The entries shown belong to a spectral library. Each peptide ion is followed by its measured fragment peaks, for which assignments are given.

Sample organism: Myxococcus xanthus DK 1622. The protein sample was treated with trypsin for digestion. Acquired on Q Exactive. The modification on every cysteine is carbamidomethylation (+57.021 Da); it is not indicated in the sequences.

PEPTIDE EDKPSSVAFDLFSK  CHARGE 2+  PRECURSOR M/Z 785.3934
1244.660   2
1197.615   44 = y11
1189.587   1 = b11
1179.601   4 = y11-H2O
1171.564   2 = b11-H2O
1167.537   1
1157.620   8
1100.562   8 = y10
1076.490   3 = b10
1060.548   1
1058.471   3 = b10-H2O
1020.458   2
1013.538   6 = y9
964.481   1
926.506   3 = y8
905.435   2
890.459   2
834.400   2
827.427   10 = y7
817.409   2
799.402   1
796.390   1 = b8-H2O
789.415   1
776.387   12 = precursor-H2O^2
767.384   2
757.410   2
756.391   6 = y6
743.363   1 = b7
725.348   2 = b7-H2O
719.367   1
716.399   2
704.324   6
686.320   2
663.360   7 = y12^2
654.357   2 = y12-H2O^2
615.306   1
609.326   5 = y5
599.311   4 = y11^2
589.297   1 = PSSVAF internal
581.281   1
579.311   3
539.245   1 = b5-H2O
494.298   9 = y4
490.307   2
470.227   2 = b4
466.225   1
452.219   2 = b4-H2O
447.226   2 = AFDL internal
442.232   2 = a4
414.238   1
381.214   9 = y3
376.187   1 = FDL internal
373.170   2 = b3
371.193   2 = PSSV internal
355.161   6 = b3-H2O
353.182   3
343.198   1
337.151   13
334.140   2 = AFD internal
319.141   2
311.172   2
301.152   2
283.140   1
274.188   1
272.124   2 = PSS internal
261.158   2 = LF internal
254.114   2 = PSS-H2O internal
245.076   2 = b2
244.129   8 = DK internal
234.145   18 = y2
232.140   2
229.119   1 = DL internal
227.066   2 = b2-H2O
226.119   15
216.134   3 = y2-H2O
214.155   2
214.119   4
213.160   2
212.103   2
211.145   1
209.092   1
201.124   3 = DL-CO internal
199.108   1
199.072   1
197.128   2
185.165   1
185.092   3 = PS internal
175.119   3
173.092   3
171.113   1 = VA internal
169.134   2
169.097   1
155.081   2
147.113   8 = y1
145.097   2
136.076   2
130.086   4 = y1-NH3
129.102   100 = y1-H2O
120.081   11 = immonium F
110.072   4
Probability: 99%